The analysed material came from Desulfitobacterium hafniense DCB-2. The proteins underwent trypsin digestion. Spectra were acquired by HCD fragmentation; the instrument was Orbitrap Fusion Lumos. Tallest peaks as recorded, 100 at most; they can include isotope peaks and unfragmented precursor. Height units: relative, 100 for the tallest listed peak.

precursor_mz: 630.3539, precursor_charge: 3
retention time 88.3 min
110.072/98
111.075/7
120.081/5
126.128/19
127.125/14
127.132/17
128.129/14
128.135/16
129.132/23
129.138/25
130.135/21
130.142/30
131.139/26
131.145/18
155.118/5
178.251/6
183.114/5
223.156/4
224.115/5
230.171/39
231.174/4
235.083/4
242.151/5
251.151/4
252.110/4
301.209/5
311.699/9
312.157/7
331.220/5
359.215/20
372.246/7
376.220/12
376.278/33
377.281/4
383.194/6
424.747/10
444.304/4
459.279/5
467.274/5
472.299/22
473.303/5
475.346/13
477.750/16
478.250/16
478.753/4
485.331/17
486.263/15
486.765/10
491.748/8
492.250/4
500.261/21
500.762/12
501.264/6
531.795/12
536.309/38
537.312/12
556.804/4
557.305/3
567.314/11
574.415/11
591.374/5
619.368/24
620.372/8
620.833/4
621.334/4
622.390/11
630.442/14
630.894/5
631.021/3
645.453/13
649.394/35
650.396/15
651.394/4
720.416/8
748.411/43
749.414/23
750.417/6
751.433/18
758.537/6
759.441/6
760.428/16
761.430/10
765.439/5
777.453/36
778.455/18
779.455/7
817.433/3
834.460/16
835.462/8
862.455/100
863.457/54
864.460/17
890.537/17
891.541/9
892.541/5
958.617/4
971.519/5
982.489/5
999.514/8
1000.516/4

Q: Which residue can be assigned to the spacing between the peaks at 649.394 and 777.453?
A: The match is glutamine (Q): gap 128.059, residue mass 128.059.

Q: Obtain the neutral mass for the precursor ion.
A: 1888.040 Da, obtained as 3 × (m/z − 1.00728).

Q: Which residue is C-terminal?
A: K (lysine).

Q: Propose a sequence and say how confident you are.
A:
  (tmt)-ELFENHLQLC(cam)K(tmt), near certain, 99%

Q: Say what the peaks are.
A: imm H at 110.072; imm H isotope at 111.075; imm F at 120.081; reporter ion at 126.128; reporter ion at 127.125; reporter ion at 127.132; reporter ion at 128.129; reporter ion at 128.135; reporter ion at 129.132; reporter ion at 129.138; reporter ion at 130.135; reporter ion at 130.142; reporter ion at 131.139; reporter ion at 131.145; int HL-CO at 223.156; int NH-CO at 224.115; intact tag at 230.171; intact tag isotope at 231.174; int LQ at 242.151; int HL at 251.151; int NH at 252.110; a1 at 331.220; b1 at 359.215; y1 at 376.278; y1 isotope at 377.281; a2 at 444.304; b2 at 472.299; b2 isotope at 473.303; b6-NH3^2 at 491.748; b6-NH3^2 isotope at 492.250; b6^2 at 500.261; b6^2 isotope at 500.762; b6^2 2nd isotope at 501.264; y2 at 536.309; y2 isotope at 537.312; b7^2 at 556.804; b7^2 isotope at 557.305; a3 at 591.374; b3 at 619.368; b3 isotope at 620.372; b8^2 at 620.833; b8^2 isotope at 621.334; y3 at 649.394; y3 isotope at 650.396; y3 2nd isotope at 651.394; a4 at 720.416; b4 at 748.411; b4 isotope at 749.414; b4 2nd isotope at 750.417; y4-H2O at 759.441; y4-NH3 at 760.428; y4-NH3 isotope at 761.430; y4 at 777.453; y4 isotope at 778.455; y4 2nd isotope at 779.455; a5 at 834.460; a5 isotope at 835.462; b5 at 862.455; b5 isotope at 863.457; b5 2nd isotope at 864.460; y5 at 890.537; y5 isotope at 891.541; y5 2nd isotope at 892.541; a6 at 971.519; b6-NH3 at 982.489; b6 at 999.514; b6 isotope at 1000.516

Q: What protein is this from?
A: 23S rRNA (guanine(745)-N(1))-methyltransferase N-terminal domain-containing protein (Dhaf_0279, B8G0S8), residues 232 to 242.

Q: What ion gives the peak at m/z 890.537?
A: m/z: 890.537 | Ion: y5 | Description: the last 5 residues (LQLCK), charge 1+